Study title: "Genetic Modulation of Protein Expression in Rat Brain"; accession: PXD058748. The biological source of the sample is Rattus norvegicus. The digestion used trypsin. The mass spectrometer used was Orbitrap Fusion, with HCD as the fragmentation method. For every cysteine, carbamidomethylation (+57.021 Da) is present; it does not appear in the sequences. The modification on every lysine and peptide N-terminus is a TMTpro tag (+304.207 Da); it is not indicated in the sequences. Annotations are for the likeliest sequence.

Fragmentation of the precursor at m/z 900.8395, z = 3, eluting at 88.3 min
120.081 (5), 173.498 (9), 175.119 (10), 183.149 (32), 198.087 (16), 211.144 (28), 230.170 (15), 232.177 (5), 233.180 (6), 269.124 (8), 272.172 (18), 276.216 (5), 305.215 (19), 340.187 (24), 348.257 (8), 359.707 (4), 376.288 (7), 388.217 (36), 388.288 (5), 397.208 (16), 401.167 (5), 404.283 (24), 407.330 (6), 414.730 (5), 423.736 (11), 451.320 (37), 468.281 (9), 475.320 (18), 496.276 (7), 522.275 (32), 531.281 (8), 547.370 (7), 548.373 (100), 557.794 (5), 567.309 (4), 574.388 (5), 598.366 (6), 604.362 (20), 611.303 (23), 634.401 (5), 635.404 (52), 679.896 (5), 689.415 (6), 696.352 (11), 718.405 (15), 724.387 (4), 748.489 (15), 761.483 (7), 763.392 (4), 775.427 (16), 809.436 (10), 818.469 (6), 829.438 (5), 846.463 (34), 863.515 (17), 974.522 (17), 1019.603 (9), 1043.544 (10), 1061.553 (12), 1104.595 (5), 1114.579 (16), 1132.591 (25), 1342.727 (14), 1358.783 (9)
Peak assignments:
ion	m/z
y1	451.320
y2	548.373
y3	635.404
y4	748.489
y5	863.515
y7	1019.603
y10	1358.783
y10²⁺	679.896
b1	404.283
b2	475.320
b3	604.362
b4	718.405
b5	775.427
b6	846.463
b7	974.522
b8	1061.553
b9	1132.591
b11	1342.727
y19-H2O²⁺	1104.595
b6-NH3	829.438
b8-H2O	1043.544
b9-H2O	1114.579
a1	376.288
a6	818.469
internal PL-CO	183.149
internal PL	211.144
internal PLE	340.187
internal PLEG	397.208
internal EGVD	401.167
internal PLEGV	496.276
internal PLEGVD	611.303
cleaved tag	305.215
Proposed sequence: VAENGAQSAPLPLEGVDISPK (99%)
Elemental formula: C107[13C]14H200N26[15N]4O38 | Calculated mass: 2699.4991 Da | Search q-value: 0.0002 | Protein match: Peptidyl-prolyl cis-trans isomerase FKBP4 (Fkbp4, Q9QVC8) | Position in protein: 8-28 | Neutral mass: 2699.497 Da | Stretches of unproven order: P10-L11, P12-E14, G15-V16